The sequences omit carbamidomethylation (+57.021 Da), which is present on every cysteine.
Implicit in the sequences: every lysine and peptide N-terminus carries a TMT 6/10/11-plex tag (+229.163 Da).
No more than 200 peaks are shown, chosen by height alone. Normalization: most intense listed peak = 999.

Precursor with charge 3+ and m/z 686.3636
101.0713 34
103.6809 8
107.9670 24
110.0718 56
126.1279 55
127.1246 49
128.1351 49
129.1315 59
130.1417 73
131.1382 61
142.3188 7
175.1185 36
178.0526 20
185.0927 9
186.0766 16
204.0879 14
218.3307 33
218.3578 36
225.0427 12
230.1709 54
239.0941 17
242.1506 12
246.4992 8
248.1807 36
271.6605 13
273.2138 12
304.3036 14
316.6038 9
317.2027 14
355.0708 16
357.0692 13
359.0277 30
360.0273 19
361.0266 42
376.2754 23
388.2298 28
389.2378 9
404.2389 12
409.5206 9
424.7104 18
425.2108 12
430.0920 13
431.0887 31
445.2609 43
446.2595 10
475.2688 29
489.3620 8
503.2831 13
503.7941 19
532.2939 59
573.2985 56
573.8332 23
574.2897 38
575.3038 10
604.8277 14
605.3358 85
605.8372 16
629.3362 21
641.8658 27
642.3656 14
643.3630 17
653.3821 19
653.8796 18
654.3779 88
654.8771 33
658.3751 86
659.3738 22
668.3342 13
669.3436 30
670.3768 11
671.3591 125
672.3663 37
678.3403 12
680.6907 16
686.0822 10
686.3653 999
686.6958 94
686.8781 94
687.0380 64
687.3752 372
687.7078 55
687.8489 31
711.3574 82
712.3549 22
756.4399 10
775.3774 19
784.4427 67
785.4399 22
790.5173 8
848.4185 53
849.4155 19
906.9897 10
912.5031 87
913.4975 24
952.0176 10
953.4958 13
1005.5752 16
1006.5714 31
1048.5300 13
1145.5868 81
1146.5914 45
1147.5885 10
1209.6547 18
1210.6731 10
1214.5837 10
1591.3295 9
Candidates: {"GSAPELQPSLHHADNVR": "98%"}
Error: +1.8 ppm | Bond coverage: 10 of 16 | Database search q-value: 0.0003 | Organism: Rattus norvegicus | Neutral mass: 2056.069 Da | Stretches of unproven order: G1-A3, P4-E5, S9-L10, A13-D14, N15-V16
Fragment assignments: 101.0713: Imm-Q | 110.0718: Imm-H | 126.1279: reporter ion | 127.1246: reporter ion | 128.1351: reporter ion | 129.1315: reporter ion | 130.1417: reporter ion | 131.1382: reporter ion | 175.1185: y1 | 230.1709: cleaved tag | 388.2298: y3 | 424.7104: y7^2 | 425.2108: y7^2 M+1 | 445.2609: b3 | 573.2985: y10^2 | 574.2897: y5 | 643.3630: a5 | 671.3591: b5 | 672.3663: b5 M+1 | 680.6907: precursor-NH3^3 | 686.3653: precursor^3 | 686.6958: precursor^3 M+1 | 711.3574: y6 | 712.3549: y6 M+1 | 784.4427: b6 | 785.4399: b6 M+1 | 848.4185: y7 | 849.4155: y7 M+1 | 912.5031: b7 | 1048.5300: y9 | 1145.5868: y10 | 1146.5914: y10 M+1 | 1147.5885: y10 M+2 | 1209.6547: b10

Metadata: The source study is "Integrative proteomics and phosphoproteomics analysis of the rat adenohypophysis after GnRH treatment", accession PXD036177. Taxonomy: Rattus norvegicus. Proteolytic enzyme: trypsin. The instrument was Q Exactive HF, and the fragmentation method was HCD.